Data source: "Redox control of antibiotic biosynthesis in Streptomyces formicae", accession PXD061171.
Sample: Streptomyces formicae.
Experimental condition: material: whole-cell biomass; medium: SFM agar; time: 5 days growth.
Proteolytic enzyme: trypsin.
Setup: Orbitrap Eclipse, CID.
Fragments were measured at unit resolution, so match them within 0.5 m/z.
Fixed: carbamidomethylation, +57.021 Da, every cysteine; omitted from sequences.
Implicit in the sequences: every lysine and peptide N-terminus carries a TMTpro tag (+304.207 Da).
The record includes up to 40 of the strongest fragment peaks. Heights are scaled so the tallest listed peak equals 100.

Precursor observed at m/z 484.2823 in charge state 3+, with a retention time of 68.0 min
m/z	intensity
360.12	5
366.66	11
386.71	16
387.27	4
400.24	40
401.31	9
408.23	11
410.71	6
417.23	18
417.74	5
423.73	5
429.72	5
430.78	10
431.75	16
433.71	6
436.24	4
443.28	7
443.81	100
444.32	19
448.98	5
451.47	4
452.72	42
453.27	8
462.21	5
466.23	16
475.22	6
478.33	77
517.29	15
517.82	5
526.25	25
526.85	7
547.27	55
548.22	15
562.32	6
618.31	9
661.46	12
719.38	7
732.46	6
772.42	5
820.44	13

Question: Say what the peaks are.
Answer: 443.81 is b_7-H2O²⁺; 478.33 is parent-H2O³⁺; 547.27 is y_5; 452.72 is b_7²⁺; 400.24 is y_4; 526.25 is b_8²⁺; 417.23 is b_6²⁺; 386.71 is y_8-H2O²⁺; 548.22 is y_5 13C; 517.29 is b_8-H2O²⁺; 661.46 is b_4; 408.23 is b_6-H2O²⁺; 618.31 is y_6; 401.31 is y_4 13C; 719.38 is y_7; 475.22 is b_2; 562.32 is b_3; 732.46 is b_5; 772.42 is y_8-H2O; 360.12 is y_7²⁺

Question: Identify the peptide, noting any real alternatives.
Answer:
1. VASVATAFPAGR (confidence 99%)

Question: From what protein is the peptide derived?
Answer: Deoxyribose-phosphate aldolase (deoC, A0ABY3WED6), residues 119 to 130 (shared; other genes: 1).

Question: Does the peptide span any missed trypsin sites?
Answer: Zero.

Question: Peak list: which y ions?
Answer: y4, y5, y6 and y7.

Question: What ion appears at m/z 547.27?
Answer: m/z 547.27 corresponds to y_5, i.e. the last 5 residues (FPAGR), charge 1+.